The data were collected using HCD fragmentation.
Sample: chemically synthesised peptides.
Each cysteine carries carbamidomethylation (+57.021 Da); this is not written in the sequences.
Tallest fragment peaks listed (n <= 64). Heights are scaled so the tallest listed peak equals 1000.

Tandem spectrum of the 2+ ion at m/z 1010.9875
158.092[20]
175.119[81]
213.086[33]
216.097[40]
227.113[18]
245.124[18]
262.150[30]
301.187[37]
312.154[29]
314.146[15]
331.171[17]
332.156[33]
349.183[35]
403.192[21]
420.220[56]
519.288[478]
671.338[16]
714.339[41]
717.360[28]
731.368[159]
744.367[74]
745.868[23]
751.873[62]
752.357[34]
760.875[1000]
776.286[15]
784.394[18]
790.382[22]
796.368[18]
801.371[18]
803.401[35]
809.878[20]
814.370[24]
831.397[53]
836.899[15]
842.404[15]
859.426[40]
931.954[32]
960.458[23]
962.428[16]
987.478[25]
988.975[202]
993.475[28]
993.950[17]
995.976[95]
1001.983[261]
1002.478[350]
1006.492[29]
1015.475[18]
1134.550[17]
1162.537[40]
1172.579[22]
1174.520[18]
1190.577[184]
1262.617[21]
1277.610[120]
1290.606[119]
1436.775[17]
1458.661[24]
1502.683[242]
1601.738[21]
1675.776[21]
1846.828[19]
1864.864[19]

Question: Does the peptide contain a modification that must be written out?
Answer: Negative.

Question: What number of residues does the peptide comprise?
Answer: Its length is 20 residues.

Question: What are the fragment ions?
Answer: y1+ +R at 175.12, y2+ +S at 262.15, y3+ +S at 349.18, y4+ +A at 420.22, y5+ +V at 519.29, y7+ +PD at 731.37, y8+ +Q at 859.43, y9+ +F at 1006.49, y11+ +PS at 1190.58, y12+ +S at 1277.61, y13++ +R at 717.36, y14++ +S at 760.88, y18++ at 931.95, y19++ +G at 960.46, b3+ +TGG at 216.10, b8+ at 744.37, b9+ +S at 831.40, b11+ +PS at 1015.48, b12+ +F at 1162.54, b13+ +Q at 1290.61, b15+ +PD at 1502.68, b16+ +V at 1601.74, b16++ at 801.37, b17++ +A at 836.90, y1-NH3+ at 158.09, y2-NH3+ at 245.12, y3-H2O+ at 331.17, y3-NH3+ at 332.16, y4-NH3+ at 403.19, y7-NH3+ at 714.34, y8-NH3+ at 842.40, y11-H2O+ at 1172.58, y14-H2O++ at 751.87, y14-NH3++ at 752.36, y15-NH3++ at 809.88, y16-NH3+ at 1675.78, b9-NH3+ at 814.37, a9+ at 803.40, a11+ at 987.48, a12+ at 1134.55, a13+ at 1262.62, precursor-H2O++ at 1001.98, precursor-NH3++ at 1002.48, int(PD) at 213.09, int(PDV) at 312.15

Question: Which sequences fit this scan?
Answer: TGGIGDSRSPSFQPDVASSR
Probability correct: 0.99

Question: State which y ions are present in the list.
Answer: y1, y2, y3, y4, y5, y7, y8, y9, y11, y12, y13, y14, y18 and y19.